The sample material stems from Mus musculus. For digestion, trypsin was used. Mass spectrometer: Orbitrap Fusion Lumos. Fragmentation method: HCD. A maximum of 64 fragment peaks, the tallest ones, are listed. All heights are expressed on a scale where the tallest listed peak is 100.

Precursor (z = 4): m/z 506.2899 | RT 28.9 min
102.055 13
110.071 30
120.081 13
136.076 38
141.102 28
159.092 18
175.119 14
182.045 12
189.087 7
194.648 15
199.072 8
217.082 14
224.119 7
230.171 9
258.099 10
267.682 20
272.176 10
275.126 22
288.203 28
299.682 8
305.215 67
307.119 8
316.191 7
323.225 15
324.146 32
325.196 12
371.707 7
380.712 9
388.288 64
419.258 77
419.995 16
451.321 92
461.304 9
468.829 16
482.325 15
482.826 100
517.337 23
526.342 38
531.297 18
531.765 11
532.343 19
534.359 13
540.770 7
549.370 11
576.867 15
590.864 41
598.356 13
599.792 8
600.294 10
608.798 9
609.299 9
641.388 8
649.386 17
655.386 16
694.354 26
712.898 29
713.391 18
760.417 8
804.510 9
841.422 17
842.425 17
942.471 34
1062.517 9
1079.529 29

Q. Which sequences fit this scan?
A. (tmtpro)-NLK(tmtpro)SEEDM(ox)K(tmtpro)
Assignment confidence: confident, 99%

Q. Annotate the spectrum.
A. y1 451.321, y2 598.356, y2++ 299.682, y4 842.425, b1 419.258, b2 532.343, b3++ 482.826, b4++ 526.342, b5++ 590.864, b6++ 655.386, b7++ 712.898, y2-CH4SO 534.359, y2-CH4SO++ 267.682, y3-CH4SO 649.386, b4-H2O++ 517.337, E immonium 102.055, tag ion 305.215

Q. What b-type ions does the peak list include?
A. b1, b2, b3, b4, b5, b6 and b7.

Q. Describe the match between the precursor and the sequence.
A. The error is +1.0 ppm, given a calculated m/z of 506.2894.

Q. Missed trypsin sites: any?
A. Total missed: 1 (after K3).

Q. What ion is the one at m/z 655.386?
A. The peak at m/z 655.386 belongs to b6++, i.e. the first 6 residues (NLKSEE), charge 2+.